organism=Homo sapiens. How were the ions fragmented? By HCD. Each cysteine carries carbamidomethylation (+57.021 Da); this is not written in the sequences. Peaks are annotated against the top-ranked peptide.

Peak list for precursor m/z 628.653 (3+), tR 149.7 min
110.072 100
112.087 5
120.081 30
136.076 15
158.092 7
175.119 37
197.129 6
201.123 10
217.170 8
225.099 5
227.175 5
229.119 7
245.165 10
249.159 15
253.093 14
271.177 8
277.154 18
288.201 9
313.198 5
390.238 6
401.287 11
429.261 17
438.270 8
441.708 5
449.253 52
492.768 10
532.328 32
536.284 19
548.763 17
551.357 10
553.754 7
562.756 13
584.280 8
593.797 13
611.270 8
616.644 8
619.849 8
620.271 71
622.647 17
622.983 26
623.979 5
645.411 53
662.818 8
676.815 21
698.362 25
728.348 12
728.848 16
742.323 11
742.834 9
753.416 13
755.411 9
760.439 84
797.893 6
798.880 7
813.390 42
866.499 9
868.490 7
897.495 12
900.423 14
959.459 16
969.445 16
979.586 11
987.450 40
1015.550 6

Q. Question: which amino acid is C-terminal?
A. Arginine, symbol R.

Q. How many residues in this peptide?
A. 16 amino acid residues.

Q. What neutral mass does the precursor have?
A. 1882.937 Da, i.e. (m/z − 1.00728) × 3.

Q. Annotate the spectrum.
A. 175.119 -> y1 | 288.201 -> y2 | 401.287 -> y3 | 532.328 -> y4 | 645.411 -> y5 | 760.439 -> y6 | 897.495 -> y7 | 449.253 -> y7 2+ | 492.768 -> y8 2+ | 536.284 -> y9 2+ | 593.797 -> y10 2+ | 201.123 -> b2 | 987.450 -> b9 | 562.756 -> b10 2+ | 620.271 -> b11 2+ | 676.815 -> b12 2+ | 742.323 -> b13 2+ | 798.880 -> b14 2+ | 158.092 -> y1-NH3 | 271.177 -> y2-NH3 | 441.708 -> b8-H2O 2+ | 553.754 -> b10-H2O 2+ | 611.270 -> b11-H2O 2+ | 622.647 -> precursor-H2O 3+ | 622.983 -> precursor-NH3 3+ | 225.099 -> SH internal | 227.175 -> LL internal | 229.119 -> DL internal | 253.093 -> HD internal | 110.072 -> imm H | 112.087 -> imm R-NH3

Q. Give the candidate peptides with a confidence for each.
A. {"SLRPDEDSSHDLMLLR": "90%"}

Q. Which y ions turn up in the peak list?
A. y1, y2, y3, y4, y5, y6, y7, y8, y9 and y10.